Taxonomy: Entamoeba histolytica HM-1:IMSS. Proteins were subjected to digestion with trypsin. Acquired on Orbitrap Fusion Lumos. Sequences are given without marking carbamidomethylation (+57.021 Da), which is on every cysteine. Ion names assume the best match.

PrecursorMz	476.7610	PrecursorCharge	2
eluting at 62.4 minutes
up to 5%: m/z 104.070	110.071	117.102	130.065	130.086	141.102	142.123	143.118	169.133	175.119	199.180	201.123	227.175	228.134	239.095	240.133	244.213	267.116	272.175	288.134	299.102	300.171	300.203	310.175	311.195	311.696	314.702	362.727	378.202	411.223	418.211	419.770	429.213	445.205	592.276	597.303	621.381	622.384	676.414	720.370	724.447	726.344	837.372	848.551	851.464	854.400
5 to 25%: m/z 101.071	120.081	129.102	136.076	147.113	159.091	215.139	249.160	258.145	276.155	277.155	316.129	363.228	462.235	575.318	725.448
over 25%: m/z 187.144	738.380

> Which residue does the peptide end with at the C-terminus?
K (lysine).

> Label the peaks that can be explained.
147.113  y_1
276.155  y_2
462.235  y_3
575.318  y_4
738.380  y_5
851.464  y_6
215.139  b_2
378.202  b_3
129.102  y_1-H2O
130.086  y_1-NH3
258.145  y_2-H2O
445.205  y_3-NH3
720.370  y_5-H2O
187.144  a_2
249.160  internal-LY-CO
272.175  internal-LW-CO
277.155  internal-LY
288.134  internal-WE-CO
300.171  internal-LW
316.129  internal-WE
429.213  internal-LWE
592.276  internal-YLWE
136.076  immonium Y
159.091  immonium W

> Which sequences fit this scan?
TLYLWEK
How sure: 0.99

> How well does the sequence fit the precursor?
That is an error of +0.9 ppm, since the calculated m/z is 476.7606.